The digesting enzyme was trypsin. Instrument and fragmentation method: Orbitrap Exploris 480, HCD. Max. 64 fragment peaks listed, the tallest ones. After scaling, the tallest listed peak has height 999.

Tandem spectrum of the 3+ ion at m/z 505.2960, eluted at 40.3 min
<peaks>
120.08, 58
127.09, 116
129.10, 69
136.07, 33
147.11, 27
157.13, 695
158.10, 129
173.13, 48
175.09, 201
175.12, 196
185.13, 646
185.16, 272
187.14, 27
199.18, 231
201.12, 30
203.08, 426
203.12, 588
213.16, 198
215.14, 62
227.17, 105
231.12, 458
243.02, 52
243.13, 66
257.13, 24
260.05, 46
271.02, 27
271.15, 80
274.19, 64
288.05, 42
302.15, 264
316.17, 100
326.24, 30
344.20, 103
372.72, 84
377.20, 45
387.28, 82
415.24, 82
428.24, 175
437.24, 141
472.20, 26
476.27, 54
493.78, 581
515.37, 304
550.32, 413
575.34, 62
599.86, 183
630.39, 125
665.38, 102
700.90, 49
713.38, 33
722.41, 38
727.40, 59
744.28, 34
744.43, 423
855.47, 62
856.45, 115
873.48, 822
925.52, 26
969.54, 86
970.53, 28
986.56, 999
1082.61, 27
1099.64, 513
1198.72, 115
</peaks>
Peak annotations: y1 = 175.12; y2 = 274.19; y4 = 515.37; y5 = 630.39; y6 = 744.43; y6^2 = 372.72; y7 = 873.48; y7^2 = 437.24; y8 = 986.56; y8^2 = 493.78; y9 = 1099.64; y9^2 = 550.32; y10 = 1198.72; y10^2 = 599.86; y11^2 = 665.38; y12^2 = 700.90; b2 = 185.13; b3 = 316.17; b4 = 415.24; y6-NH3 = 727.40; y7-H2O = 855.47; y7-NH3 = 856.45; y7-H2O^2 = 428.24; y9-NH3 = 1082.61; a2 = 157.13; AM-CO internal = 175.09; VI-CO internal = 185.16; IL-CO internal = 199.18; AM internal = 203.08; MV-CO internal = 203.12; VI internal = 213.16; LE-CO internal = 215.14; IL internal = 227.17; MV internal = 231.12; LE internal = 243.13; AMV internal = 302.15; VIL internal = 326.24; MVI internal = 344.20
Proposed sequence: IAMVILENDKLVR
Confidence: very strong, 99%
PTMs: none; Chemical formula: C67H120N18O19S; Theoretical neutral mass: 1512.8698 Da; Explained intensity: 88%; Bond coverage: 11 of 12; Measured neutral mass: 1512.866 Da; Order taken from the database: K10-L11